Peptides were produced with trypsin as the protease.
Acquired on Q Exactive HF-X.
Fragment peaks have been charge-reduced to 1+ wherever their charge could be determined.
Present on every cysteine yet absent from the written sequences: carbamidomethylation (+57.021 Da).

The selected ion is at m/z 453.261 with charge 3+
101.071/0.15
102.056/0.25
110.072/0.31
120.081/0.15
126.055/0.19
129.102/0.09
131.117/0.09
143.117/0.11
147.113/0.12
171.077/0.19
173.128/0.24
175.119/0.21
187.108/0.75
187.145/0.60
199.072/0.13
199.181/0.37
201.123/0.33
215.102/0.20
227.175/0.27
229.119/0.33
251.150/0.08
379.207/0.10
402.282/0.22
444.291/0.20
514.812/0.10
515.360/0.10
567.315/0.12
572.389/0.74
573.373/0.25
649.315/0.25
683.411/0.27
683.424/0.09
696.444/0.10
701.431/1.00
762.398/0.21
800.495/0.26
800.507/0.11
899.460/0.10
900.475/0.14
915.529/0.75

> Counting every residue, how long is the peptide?
Residues: 12.

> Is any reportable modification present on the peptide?
Nope.

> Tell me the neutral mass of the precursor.
M = (m/z − 1.00728) × 3 = 1356.761 Da.

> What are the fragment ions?
  147.113 y1 +K
  402.282 y3 +VR
  515.360 y4 +I
  572.389 y5 +G
  701.431 y6 +E
  800.495 y7 +V
  915.529 y8 +D
  514.812 y9^2+ +I
  129.102 y1-H2O
  683.424 y6-H2O
  199.072 b2-H2O
  102.056 a1

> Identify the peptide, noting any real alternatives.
{"ESIIDVEGIVRK": "very strong, 99%"}